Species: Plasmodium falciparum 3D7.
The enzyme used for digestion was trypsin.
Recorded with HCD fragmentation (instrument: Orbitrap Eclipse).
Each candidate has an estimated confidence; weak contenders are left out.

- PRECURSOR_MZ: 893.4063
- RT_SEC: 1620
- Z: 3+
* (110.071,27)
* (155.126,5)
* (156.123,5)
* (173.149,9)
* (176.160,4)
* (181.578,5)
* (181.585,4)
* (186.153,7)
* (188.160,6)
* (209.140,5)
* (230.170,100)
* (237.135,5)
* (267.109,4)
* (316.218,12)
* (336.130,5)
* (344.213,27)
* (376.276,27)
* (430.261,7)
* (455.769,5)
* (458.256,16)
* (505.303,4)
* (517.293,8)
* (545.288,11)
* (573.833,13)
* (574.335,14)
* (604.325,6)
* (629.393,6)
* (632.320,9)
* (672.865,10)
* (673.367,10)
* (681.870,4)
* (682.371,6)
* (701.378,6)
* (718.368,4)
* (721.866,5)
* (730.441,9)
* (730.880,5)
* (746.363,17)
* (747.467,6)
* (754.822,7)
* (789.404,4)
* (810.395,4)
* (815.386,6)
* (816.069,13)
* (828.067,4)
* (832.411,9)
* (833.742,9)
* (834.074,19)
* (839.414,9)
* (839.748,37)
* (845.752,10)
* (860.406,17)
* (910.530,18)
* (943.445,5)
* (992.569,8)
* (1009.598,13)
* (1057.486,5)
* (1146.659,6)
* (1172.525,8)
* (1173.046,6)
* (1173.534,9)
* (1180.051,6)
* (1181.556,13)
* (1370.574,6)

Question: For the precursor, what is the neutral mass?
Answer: Neutral mass = 3 × (m/z − 1.00728) = 2677.197 Da.

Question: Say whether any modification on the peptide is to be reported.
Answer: Yes, namely a TMT 6/10/11-plex tag on the N-terminus, oxidation on M7, phosphorylation on S10 and a TMT 6/10/11-plex tag on K18.

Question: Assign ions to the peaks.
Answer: {"110.07": "Imm-H", "209.14": "int HV-CO", "230.17": "cleaved tag", "237.14": "int HV", "267.11": "int EH", "316.22": "a1", "344.21": "b1", "376.28": "y1", "430.26": "a2", "455.77": "y5(2+)", "458.26": "b2", "505.30": "y6(2+)", "517.29": "a3", "545.29": "b3", "573.83": "y7(2+)", "574.34": "y7(2+) iso1", "604.33": "a4", "629.39": "y3-NH3", "632.32": "b4", "672.87": "y9-H3PO4(2+)", "673.37": "y9-H3PO4(2+) iso1", "718.37": "a5", "730.44": "y4-NH3", "746.36": "b5", "747.47": "y4", "832.41": "a6", "860.41": "b6", "910.53": "y5", "943.45": "b7-CH4SO", "992.57": "y6-NH3", "1009.60": "y6", "1057.49": "b8-CH4SO", "1146.66": "y7"}

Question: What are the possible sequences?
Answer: (tmt)-NNSSNNM(ox)NDS(ph)EHVYTNRK(tmt)
Posterior probability: 99%
Other contenders: n/a

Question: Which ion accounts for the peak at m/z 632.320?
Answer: The ion b4 gives the peak at m/z 632.320; it corresponds to the first 4 residues (NNSS), charge 1+.